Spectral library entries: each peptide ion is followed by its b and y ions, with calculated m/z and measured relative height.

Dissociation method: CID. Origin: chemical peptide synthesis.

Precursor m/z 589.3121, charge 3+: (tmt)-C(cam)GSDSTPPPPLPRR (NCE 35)
<peaks>
175.1190 (8.3) "y1"
416.7612 (20.8) "y7++"
428.2728 (4.2) "y3"
465.2876 (75.0) "y8++"
541.3569 (8.3) "y4"
559.3275 (100.0) "y10++"
638.4097 (12.5) "y5"
649.2813 (58.3) "b4"
660.3569 (4.2) "y12++"
688.8677 (4.2) "y13++"
735.4624 (25.0) "y6"
736.3133 (16.7) "b5"
796.4086 (16.7) "b13++"
832.5152 (16.7) "y7"
837.3610 (50.0) "b6"
</peaks>

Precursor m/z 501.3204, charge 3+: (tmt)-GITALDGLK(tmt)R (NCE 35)
<peaks>
175.1190 (2.0) "y1"
351.7448 (100.0) "y4++"
400.2757 (3.0) "b2"
409.2583 (2.0) "y5++"
551.8427 (2.0) "y8++"
572.3605 (5.0) "b4"
608.3848 (1.0) "y9++"
664.4211 (12.0) "b9++"
685.4446 (3.0) "b5"
702.4824 (2.0) "y4"
800.4716 (30.0) "b6"
857.4930 (1.0) "b7"
</peaks>

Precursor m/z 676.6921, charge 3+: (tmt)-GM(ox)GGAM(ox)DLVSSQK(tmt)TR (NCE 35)
<peaks>
574.3535 (100.0) "y8++"
881.3694 (14.3) "b7"
935.5472 (14.3) "y6"
</peaks>

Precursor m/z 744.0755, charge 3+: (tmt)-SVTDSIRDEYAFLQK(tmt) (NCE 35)
<peaks>
317.2022 (2.0) "b1"
376.2757 (16.0) "y1"
416.2707 (3.0) "b2"
494.7849 (4.0) "b7++"
504.3343 (15.0) "y2"
517.3184 (2.0) "b3"
552.2983 (16.0) "b8++"
616.8196 (19.0) "b9++"
617.4184 (18.0) "y3"
621.8320 (2.0) "y8++"
632.3453 (46.0) "b4"
698.3513 (7.0) "b10++"
699.8826 (5.0) "y9++"
719.3773 (8.0) "b5"
733.8699 (11.0) "b11++"
756.4246 (1.0) "y10++"
764.4868 (11.0) "y4"
799.9406 (100.0) "y11++"
807.4041 (12.0) "b12++"
832.4614 (4.0) "b6"
835.5239 (7.0) "y5"
857.4541 (2.0) "y12++"
863.9461 (16.0) "b13++"
907.9779 (5.0) "y13++"
927.9754 (11.0) "b14++"
957.5121 (11.0) "y14++"
988.5625 (1.0) "b7"
998.5872 (17.0) "y6"
1103.5895 (1.0) "b8"
1127.6299 (8.0) "y7"
1242.6567 (4.0) "y8"
1466.7324 (1.0) "b11"
</peaks>

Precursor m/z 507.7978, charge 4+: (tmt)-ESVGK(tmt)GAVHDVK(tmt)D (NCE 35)
<peaks>
357.1995 (2.0) "y8+++"
359.2128 (1.0) "b1"
421.7321 (19.0) "y5++"
441.9310 (19.0) "b9+++"
446.2448 (2.0) "b2"
471.2663 (4.0) "y6++"
476.2855 (3.0) "y9+++"
480.2999 (100.0) "b5++"
491.3027 (24.0) "y2"
495.2926 (2.0) "y10+++"
513.2961 (6.0) "b11+++"
544.3292 (43.0) "b7++"
545.3132 (8.0) "b3"
557.3261 (2.0) "y12+++"
590.3711 (17.0) "y3"
593.8635 (97.0) "b8++"
662.3929 (4.0) "b9++"
705.3980 (26.0) "y4"
719.9064 (2.0) "b10++"
842.4570 (4.0) "y5"
</peaks>

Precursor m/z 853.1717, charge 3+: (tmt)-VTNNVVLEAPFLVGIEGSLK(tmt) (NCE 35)
<peaks>
329.2386 (3.3) "b1"
376.2757 (100.0) "y1"
489.3598 (48.3) "y2"
516.3185 (5.0) "y8++"
544.3292 (3.3) "b3"
572.8606 (6.7) "y9++"
576.3918 (38.3) "y3"
633.4133 (96.7) "y4"
646.3948 (1.7) "y10++"
658.3721 (5.0) "b4"
694.9211 (10.0) "y11++"
730.4398 (8.3) "y12++"
757.4406 (23.3) "b5"
762.4559 (51.7) "y5"
794.9610 (10.0) "y13++"
856.5090 (16.7) "b6"
875.5400 (15.0) "y6"
901.0373 (6.7) "y15++"
932.5614 (48.3) "y7"
950.5715 (1.7) "y16++"
969.5930 (20.0) "b7"
1007.5930 (1.7) "y17++"
1031.6299 (16.7) "y8"
1064.6144 (1.7) "y18++"
1098.6356 (38.3) "b8"
1115.1382 (6.7) "y19++"
1144.7139 (1.7) "y9"
1169.6727 (63.3) "b9"
1291.7823 (10.0) "y10"
1388.8351 (6.7) "y11"
1413.7939 (3.3) "b11"
1526.8781 (6.7) "b12"
1625.9464 (13.3) "b13"
</peaks>

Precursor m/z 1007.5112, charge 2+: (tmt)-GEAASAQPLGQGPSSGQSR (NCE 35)
<peaks>
416.2343 (17.0) "b2"
447.2310 (3.0) "y4"
487.2714 (15.0) "b3"
534.2631 (4.0) "y5"
558.3085 (22.0) "b4"
645.3405 (21.0) "b5"
716.3776 (25.0) "b6"
718.3478 (12.0) "y7"
775.3693 (27.0) "y8"
844.4362 (89.0) "b7"
903.4279 (5.0) "y9"
941.4890 (4.0) "b8"
960.4493 (24.0) "y10"
1054.5730 (16.0) "b9"
1073.5334 (4.0) "y11"
1111.5945 (6.0) "b10"
1170.5862 (100.0) "y12"
1239.6531 (20.0) "b11"
1296.6746 (8.0) "b12"
1298.6448 (15.0) "y13"
1369.6819 (15.0) "y14"
1456.7139 (20.0) "y15"
1480.7593 (2.0) "b14"
1527.7510 (12.0) "y16"
1567.7914 (2.0) "b15"
1598.7881 (11.0) "y17"
1624.8129 (1.0) "b16"
1727.8307 (1.0) "y18"
1752.8715 (2.0) "b17"
1839.9034 (3.0) "b18"
</peaks>

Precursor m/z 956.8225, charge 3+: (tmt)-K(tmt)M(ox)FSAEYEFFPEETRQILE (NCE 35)
<peaks>
441.2696 (1.0) "b3++"
484.7856 (3.0) "b4++"
520.3041 (3.0) "b5++"
557.7906 (7.0) "y9++"
584.8254 (16.0) "b6++"
587.4281 (3.0) "b1"
631.3248 (4.0) "y10++"
658.3882 (4.0) "y5"
666.3571 (12.0) "b7++"
704.8590 (3.0) "y11++"
730.8784 (37.0) "b8++"
734.4635 (4.0) "b2"
759.4359 (18.0) "y6"
769.3803 (7.0) "y12++"
804.4127 (54.0) "b9++"
850.9119 (7.0) "y13++"
877.9468 (70.0) "b10++"
881.5319 (6.0) "b3"
888.4785 (9.0) "y7"
915.4332 (4.0) "y14++"
926.4732 (7.0) "b11++"
968.5640 (3.0) "b4"
990.9945 (7.0) "b12++"
1017.5211 (6.0) "y8"
1039.6011 (3.0) "b5"
1055.5159 (8.0) "b13++"
1068.0021 (1.0) "y17++"
1106.0397 (4.0) "b14++"
1114.5739 (100.0) "y9"
1141.5198 (1.0) "y18++"
1168.6437 (4.0) "b6"
1184.0902 (3.0) "b15++"
1248.1195 (5.0) "b16++"
1261.6423 (23.0) "y10"
1304.6615 (12.0) "b17++"
1331.7070 (1.0) "b7"
1361.2036 (2.0) "b18++"
1408.7107 (13.0) "y11"
1460.7496 (3.0) "b8"
1537.7533 (4.0) "y12"
1607.8180 (2.0) "b9"
1700.8167 (3.0) "y13"
1754.8864 (6.0) "b10"
</peaks>

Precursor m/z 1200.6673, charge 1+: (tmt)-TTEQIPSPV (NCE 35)
<peaks>
432.2656 (2.0) "b2"
561.3082 (18.0) "b3"
689.3668 (84.0) "b4"
802.4508 (100.0) "b5"
899.5035 (4.0) "b6"
986.5356 (24.0) "b7"
1083.5884 (1.0) "b8"
</peaks>